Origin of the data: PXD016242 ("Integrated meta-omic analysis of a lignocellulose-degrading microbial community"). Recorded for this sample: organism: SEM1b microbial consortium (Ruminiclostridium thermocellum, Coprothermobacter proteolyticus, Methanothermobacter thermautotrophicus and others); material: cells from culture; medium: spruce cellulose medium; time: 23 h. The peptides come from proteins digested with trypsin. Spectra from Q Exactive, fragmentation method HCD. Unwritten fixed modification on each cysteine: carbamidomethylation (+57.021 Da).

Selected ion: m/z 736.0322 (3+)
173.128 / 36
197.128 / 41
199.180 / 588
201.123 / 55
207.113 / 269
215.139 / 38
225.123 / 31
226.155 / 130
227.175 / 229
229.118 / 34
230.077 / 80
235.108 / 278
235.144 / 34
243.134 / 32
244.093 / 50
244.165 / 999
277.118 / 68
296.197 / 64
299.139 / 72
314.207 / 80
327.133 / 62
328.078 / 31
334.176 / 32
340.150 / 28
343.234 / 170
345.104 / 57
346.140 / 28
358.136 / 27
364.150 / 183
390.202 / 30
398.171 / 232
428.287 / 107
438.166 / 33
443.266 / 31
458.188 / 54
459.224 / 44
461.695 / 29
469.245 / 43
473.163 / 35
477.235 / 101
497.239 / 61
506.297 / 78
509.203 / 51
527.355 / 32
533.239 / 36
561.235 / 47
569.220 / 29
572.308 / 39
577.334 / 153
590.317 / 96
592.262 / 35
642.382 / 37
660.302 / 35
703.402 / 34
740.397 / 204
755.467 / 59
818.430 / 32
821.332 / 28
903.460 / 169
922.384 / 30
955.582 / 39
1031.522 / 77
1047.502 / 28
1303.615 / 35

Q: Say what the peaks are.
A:
mz,ion
244.165,y2
343.234,y3
506.297,y4
577.334,y5
740.397,y6
903.460,y7
1031.522,y8
227.175,b2
314.207,b3
590.317,b5
703.402,b6
818.430,b7
1047.502,b9
1303.615,b11
226.155,y2-H2O
296.197,b3-H2O
443.266,b4-H2O
572.308,b5-H2O
199.180,a2
173.128,int(IS-CO)
197.128,int(VP)
201.123,int(IS)
207.113,int(SF-CO)
215.139,int(EL-CO)
225.123,int(EL-H2O)
229.118,int(LD)
230.077,int(DN)
235.108,int(SF)
243.134,int(EL)
244.093,int(DQ)
277.118,int(FE)
299.139,int(YY-CO)
327.133,int(YY)
334.176,int(AYV)
345.104,int(DND)
346.140,int(SFE-H2O)
358.136,int(NDQ)
364.150,int(SFE)
390.202,int(FEL)
398.171,int(YYA)
458.188,int(LDND)
473.163,int(DNDQ)
477.235,int(ISFE)
497.239,int(YAYV)
561.235,int(YYAY)

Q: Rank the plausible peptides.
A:
#1 LISFELDNDQQYYAYVPK (confidence 0.99)